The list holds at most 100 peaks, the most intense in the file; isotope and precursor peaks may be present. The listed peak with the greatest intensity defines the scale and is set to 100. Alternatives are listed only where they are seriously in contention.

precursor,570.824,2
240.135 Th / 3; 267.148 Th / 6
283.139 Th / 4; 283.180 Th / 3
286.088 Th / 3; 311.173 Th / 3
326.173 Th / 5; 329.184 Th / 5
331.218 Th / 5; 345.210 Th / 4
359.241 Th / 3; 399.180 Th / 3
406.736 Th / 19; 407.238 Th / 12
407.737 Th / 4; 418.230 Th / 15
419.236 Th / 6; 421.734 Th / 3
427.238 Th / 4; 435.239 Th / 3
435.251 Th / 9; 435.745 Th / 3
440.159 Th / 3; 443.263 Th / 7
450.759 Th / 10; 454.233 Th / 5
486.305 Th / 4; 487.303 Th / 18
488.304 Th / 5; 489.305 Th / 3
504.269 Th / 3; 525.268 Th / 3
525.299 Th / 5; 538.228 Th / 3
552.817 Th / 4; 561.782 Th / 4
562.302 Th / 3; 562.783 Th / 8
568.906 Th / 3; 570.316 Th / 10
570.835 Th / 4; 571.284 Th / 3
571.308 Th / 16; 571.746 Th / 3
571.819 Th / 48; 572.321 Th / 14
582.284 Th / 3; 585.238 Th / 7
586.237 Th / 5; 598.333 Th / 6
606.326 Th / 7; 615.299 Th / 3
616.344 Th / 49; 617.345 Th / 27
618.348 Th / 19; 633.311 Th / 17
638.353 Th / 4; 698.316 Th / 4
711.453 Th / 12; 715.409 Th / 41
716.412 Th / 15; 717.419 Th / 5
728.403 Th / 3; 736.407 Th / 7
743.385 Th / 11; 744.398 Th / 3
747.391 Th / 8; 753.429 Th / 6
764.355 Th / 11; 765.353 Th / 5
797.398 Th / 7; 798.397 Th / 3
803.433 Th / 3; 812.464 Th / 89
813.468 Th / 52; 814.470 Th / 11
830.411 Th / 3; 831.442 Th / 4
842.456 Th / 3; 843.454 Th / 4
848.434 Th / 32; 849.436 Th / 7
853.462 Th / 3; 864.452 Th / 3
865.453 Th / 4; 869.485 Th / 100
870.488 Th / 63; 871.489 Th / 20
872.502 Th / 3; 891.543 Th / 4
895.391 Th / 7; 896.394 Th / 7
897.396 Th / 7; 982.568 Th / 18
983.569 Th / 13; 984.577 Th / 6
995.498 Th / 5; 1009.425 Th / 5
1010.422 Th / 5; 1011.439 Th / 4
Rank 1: GTLGPVEQALR (confidence 0.50); alternatively GTIGPVEQALR (confidence 0.50)
The I/L forms fit the peaks equally well.
Observed mass: 1139.633 Da
Annotated peaks, taking the likeliest candidate: 359.24 [y3], 487.30 [y4], 616.34 [y5], 715.41 [y6], 812.46 [y7], 406.74 [y7(2+)], 869.49 [y8], 435.25 [y8(2+)], 982.57 [y9], 329.18 [b4], 525.30 [b6], 598.33 [y5-18], 311.17 [b4-18], 562.30 [prec-17(2+)], 326.17 [internal PVE], 454.23 [internal PVEQ], 525.27 [internal PVEQA], 638.35 [internal PVEQAL], 407.24 [y7(2+) M+1], 407.74 [y7(2+) M+2], 488.30 [y4 M+1], 489.31 [y4 M+2], 617.35 [y5 M+1], 618.35 [y5 M+2], 716.41 [y6 M+1], 717.42 [y6 M+2], 813.47 [y7 M+1], 814.47 [y7 M+2], 870.49 [y8 M+1], 871.49 [y8 M+2], 983.57 [y9 M+1], 984.58 [y9 M+2]

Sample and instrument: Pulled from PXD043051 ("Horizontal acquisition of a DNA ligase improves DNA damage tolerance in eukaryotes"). The biological source of the sample is Adineta vaga. Recorded for this sample: material: whole animal soluble protein extract. Protease used: trypsin. Instrument | timsTOF Pro.